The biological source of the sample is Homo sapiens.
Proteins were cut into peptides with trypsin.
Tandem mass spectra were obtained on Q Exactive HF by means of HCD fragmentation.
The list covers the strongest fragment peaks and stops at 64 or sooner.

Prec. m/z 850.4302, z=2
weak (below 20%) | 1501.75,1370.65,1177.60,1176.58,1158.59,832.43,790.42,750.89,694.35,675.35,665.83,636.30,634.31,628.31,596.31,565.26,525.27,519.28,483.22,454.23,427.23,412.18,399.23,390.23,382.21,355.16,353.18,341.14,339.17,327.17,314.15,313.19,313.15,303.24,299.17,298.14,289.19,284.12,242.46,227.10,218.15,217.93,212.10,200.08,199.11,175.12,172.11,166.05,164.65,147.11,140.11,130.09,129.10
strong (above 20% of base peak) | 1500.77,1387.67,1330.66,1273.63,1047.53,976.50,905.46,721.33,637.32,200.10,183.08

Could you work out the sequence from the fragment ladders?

Precursor at m/z 850.4302 and 2+, hence neutral mass 1698.846 Da.

The y ions, taken from the C-terminus, build up from water plus a proton (19.018):
y1 147.11: +128.09 = K
y2 218.15: +71.04 = A
y3 289.19: +71.04 = A
y4 390.23: +101.04 = T
y5 519.28: +129.05 = E
y6 634.31: +115.03 = D
y7 721.33: +87.02 = S
y(n) 905.46: +184.13 = a gap (could be A + L/I, in either order)
y(n) 976.50: +71.04 = A
y(n) 1047.53: +71.03 = A
y(n) 1176.58: +129.05 = E
y(n) 1273.63: +97.05 = P
y(n) 1330.66: +57.03 = G
y(n) 1387.67: +57.01 = G
y(n) 1500.77: +113.10 = L/I
From the end of the y ladder to the whole peptide (MH+): 199.08 = a gap (could be A + Q, in either order)

b series, read from the N-terminus, starting from a proton (1.007):
b2 200.10: +199.09 = a gap (could be A + Q, in either order)
b3 313.19: +113.09 = L/I
b(n) 427.23: +114.04 = perhaps N, or G + G

From these steps alone: [gap 199.09]LGGPEAA[gap 184.13]SDETAAK. L is written for L/I.

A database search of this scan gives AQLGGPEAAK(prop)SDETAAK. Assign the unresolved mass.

AQ accounts for the 199.09 gap (calc. 199.096).
K(prop) accounts for the 184.13 gap (calc. 184.121).
Its calculated mass is 1698.842 Da, and the precursor gives 1698.846.

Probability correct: 90%
Fragment annotation:
- b(2), 200.10
- y(9), 976.50
- y(14), 1387.67
- y(10), 1047.53
- y(7), 721.33
- y(12), 1273.63
- y(8), 905.46
- y(12)²⁺, 637.32
- y(13), 1330.66
- b(2)-NH3, 183.08
- y(15), 1500.77
- y(15)²⁺, 750.89
- y(13)²⁺, 665.83
- y(6), 634.31
- int PEA, 298.14
- b(3), 313.19
- y(4), 390.23
- y(2), 218.15
- y(5), 519.28
- y(3), 289.19
- y(1), 147.11
- y(11), 1176.58
- int PE, 227.10
- b(11)-NH3²⁺, 525.27
- int GGP, 212.10
- y(1)-NH3, 130.09
- int GPE, 284.12
- y(12)-H2O²⁺, 628.31
- y(1)-H2O, 129.10
- b(5), 427.23
- int QLG, 299.17
- b(4)-NH3, 353.18
- b(7)-NH3, 636.30
- y(14)-NH3, 1370.65
- a(2), 172.11
- int GPEA, 355.16
- int PE-CO, 199.11